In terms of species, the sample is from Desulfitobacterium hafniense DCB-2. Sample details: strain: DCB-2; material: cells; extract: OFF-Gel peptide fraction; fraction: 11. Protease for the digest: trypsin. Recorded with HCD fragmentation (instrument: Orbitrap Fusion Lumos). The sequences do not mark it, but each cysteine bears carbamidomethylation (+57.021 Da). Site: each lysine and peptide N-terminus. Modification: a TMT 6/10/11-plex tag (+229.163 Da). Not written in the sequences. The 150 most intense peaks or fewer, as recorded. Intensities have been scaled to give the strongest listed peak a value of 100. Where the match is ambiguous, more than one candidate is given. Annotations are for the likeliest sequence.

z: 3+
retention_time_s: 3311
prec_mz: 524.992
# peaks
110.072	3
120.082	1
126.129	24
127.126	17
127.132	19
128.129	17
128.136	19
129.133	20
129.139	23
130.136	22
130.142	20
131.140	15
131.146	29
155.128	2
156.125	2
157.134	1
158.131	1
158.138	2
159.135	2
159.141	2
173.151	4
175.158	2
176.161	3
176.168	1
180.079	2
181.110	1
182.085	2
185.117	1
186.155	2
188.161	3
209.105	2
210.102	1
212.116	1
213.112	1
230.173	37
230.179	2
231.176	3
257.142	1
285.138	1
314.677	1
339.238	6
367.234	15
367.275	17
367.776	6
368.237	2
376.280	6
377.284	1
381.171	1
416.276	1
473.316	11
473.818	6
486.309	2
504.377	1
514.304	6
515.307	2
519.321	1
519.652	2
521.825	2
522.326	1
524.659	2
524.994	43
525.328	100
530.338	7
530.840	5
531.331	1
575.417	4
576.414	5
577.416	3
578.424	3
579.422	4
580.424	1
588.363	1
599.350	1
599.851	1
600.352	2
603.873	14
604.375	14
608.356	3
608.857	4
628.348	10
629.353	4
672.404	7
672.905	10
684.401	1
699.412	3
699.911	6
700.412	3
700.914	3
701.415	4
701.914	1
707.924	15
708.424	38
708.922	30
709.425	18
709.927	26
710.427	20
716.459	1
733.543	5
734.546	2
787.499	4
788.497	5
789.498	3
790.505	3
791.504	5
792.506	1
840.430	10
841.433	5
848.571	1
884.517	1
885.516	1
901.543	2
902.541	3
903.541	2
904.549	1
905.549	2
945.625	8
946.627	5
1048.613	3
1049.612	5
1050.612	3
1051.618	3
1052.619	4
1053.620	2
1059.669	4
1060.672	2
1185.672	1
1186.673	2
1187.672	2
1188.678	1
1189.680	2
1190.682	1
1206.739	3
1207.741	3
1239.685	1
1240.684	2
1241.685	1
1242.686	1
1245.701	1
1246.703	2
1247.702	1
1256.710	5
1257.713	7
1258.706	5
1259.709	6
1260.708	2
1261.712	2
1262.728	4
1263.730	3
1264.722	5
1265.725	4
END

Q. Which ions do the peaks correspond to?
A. 376.280: y1 +K, 733.543: y2 +K, 367.275: y2++, 848.571: y3 +D, 945.625: y4 +P, 473.316: y4++, 1059.669: y5 +N, 530.338: y5++, 1206.739: y6 +F, 603.873: y6++, 367.234: b1 +H, 514.304: b2 +F, 628.348: b3 +N, 314.677: b3++, 840.430: b5 +PD, 599.350: b6++ +K, 416.276: y3-NH3++, 521.825: y5-NH3++, 339.238: a1, 486.309: a2, 600.352: a3, 519.321: parent-NH3+++, 524.994: parent+++, 110.072: immonium H, 120.082: immonium F, 230.173: cleaved tag, 126.129: reporter ion, 127.126: reporter ion, 127.132: reporter ion, 128.129: reporter ion, 128.136: reporter ion, 129.133: reporter ion, 129.139: reporter ion, 130.136: reporter ion, 130.142: reporter ion, 131.140: reporter ion, 131.146: reporter ion, 231.176: cleaved tag M+1, 367.776: y2++ M+1, 368.237: b1 M+1, 377.284: y1 M+1, 473.818: y4++ M+1, 515.307: b2 M+1, 519.652: parent-NH3+++ M+1, 522.326: y5-NH3++ M+1, 530.840: y5++ M+1, 599.851: b6++ M+1, 604.375: y6++ M+1, 629.353: b3 M+1, 734.546: y2 M+1, 841.433: b5 M+1, 946.627: y4 M+1, 1060.672: y5 M+1, 1207.741: y6 M+1

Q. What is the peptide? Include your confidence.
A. HFNPDKK
Est. probability: 98%